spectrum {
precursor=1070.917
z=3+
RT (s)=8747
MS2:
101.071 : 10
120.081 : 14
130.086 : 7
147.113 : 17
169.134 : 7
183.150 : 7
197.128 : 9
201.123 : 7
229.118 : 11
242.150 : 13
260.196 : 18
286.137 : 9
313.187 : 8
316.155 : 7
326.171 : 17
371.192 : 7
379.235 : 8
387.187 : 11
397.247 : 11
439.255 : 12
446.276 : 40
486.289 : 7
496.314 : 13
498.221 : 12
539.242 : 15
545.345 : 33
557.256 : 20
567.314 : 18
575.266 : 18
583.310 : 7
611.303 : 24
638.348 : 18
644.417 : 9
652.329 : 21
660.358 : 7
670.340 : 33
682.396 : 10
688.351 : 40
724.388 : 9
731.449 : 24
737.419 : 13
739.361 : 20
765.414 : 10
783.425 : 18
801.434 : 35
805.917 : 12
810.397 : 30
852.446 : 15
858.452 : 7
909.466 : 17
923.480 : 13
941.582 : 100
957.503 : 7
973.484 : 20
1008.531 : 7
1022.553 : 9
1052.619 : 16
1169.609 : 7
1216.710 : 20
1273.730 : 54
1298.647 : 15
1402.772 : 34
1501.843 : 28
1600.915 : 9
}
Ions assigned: y(1)+ 147.11; y(2)+ 260.20; y(3)+ 446.28; y(4)+ 545.35; y(5)+ 644.42; y(6)+ 731.45; y(8)+ 941.58; y(10)+ 1216.71; y(11)+ 1273.73; y(12)+ 1402.77; y(13)+ 1501.84; y(14)+ 1600.92; b(2)+ 201.12; b(4)+ 387.19; b(6)+ 575.27; b(7)+ 688.35; b(8)+ 801.43; b(9)+ 858.45; b(10)+ 973.48; b(12)+ 1169.61; b(13)+ 1298.65; y(1)-NH3+ 130.09; y(9)-NH3+ 1052.62; b(6)-H2O+ 557.26; b(7)-H2O+ 670.34; b(8)-H2O+ 783.43; a(7)+ 660.36; internal PV-CO 169.13; internal PV 197.13; internal VE 229.12; internal LQ 242.15; internal IGD 286.14; internal LQA 313.19; internal PVE 326.17; internal ELQ 371.19; internal PISV 397.25; internal PVEL 439.26; internal PISVV 496.31; internal PVELQ 567.31; internal PVELQA 638.35; internal PISVVW 682.40; immonium Q 101.07; immonium F 120.08
Peptide: LSDASTLIGDPVELQAVVEGFQPISVVWLK
Certainty: very high
Molecular formula: C148H236N34O45
Theoretical neutral mass: 3209.7224 Da
Matched intensity: 76%
Cleavages seen: 21 of 29
From protein: Titin (Ttn, A2ASS6)
Position in protein: 7445-7474
Protein's organism: Mus musculus
Neutral mass: 3209.729 Da
Order taken from the database: L1-S2, D3-A4, S5-T6, P11-V12, L14-A16, F21-Q22, P23-I24

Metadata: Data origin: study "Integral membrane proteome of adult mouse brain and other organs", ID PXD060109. Organism(s): Mus musculus. Conditions of this sample: genotype: wild type; material: skeletal muscle; extract: integral membrane fraction (carbonate-extracted); time: adult. Protease: trypsin.